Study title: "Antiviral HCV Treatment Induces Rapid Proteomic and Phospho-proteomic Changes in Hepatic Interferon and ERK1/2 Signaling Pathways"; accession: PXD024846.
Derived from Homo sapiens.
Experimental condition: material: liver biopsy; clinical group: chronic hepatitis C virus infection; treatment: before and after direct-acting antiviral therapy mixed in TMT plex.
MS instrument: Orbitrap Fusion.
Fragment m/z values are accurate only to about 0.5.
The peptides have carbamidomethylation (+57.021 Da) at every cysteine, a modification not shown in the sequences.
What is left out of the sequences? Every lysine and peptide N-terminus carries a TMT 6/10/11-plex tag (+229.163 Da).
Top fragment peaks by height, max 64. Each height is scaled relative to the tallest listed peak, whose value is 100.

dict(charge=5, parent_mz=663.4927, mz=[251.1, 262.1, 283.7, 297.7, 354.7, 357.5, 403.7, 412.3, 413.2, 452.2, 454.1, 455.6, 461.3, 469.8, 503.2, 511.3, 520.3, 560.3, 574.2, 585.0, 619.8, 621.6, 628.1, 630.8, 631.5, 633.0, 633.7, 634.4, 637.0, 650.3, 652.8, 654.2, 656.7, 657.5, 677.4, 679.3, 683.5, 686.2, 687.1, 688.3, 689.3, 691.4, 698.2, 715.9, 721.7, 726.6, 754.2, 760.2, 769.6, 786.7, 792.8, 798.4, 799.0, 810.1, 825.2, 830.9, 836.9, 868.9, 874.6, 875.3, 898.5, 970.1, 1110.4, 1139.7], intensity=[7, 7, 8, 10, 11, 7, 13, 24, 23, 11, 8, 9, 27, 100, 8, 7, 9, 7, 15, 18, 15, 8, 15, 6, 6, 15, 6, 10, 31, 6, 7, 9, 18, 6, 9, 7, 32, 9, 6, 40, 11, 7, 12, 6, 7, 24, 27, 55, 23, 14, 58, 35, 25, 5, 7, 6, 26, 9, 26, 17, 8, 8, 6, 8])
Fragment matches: [(503.2, "y4"), (574.2, "y5 +A"), (688.3, "y6 +N"), (825.2, "y7 +H"), (469.8, "y8++ +L"), (619.8, "y12++"), (677.4, "y13++ +D"), (683.5, "y18+++"), (769.6, "y20+++ +EE"), (798.4, "y21+++ +S"), (836.9, "y22+++ +D"), (898.5, "y24+++ +AN"), (454.1, "b2 +SH"), (403.7, "b5++ +S[Phospho]AN"), (461.3, "b6++ +D"), (633.7, "b9++ +SEE"), (792.8, "b19+++"), (262.1, "b3-H3PO4++"), (297.7, "b4-H3PO4++"), (354.7, "b5-H3PO4++"), (412.3, "b6-H3PO4++"), (455.6, "b7-H3PO4++"), (520.3, "b8-H3PO4++"), (585.0, "b9-H3PO4++"), (810.1, "b12-H3PO4++"), (874.6, "b13-H3PO4++"), (1139.7, "b19-H3PO4++"), (760.2, "b19-H3PO4+++"), (452.2, "y13+++ or b6-H2O++"), (726.6, "y19+++ or y14-NH3++"), (689.3, "y6 isotope")]
Likeliest peptide: SHS[Phospho]ANDSEEFFREDDGGADLHNATNLR
Conf.: uncertain, 50%
Could also be: S[Phospho]HSANDSEEFFREDDGGADLHNATNLR - uncertain, 50%
Protein's organism: Homo sapiens | Neutral mass: 3312.427 Da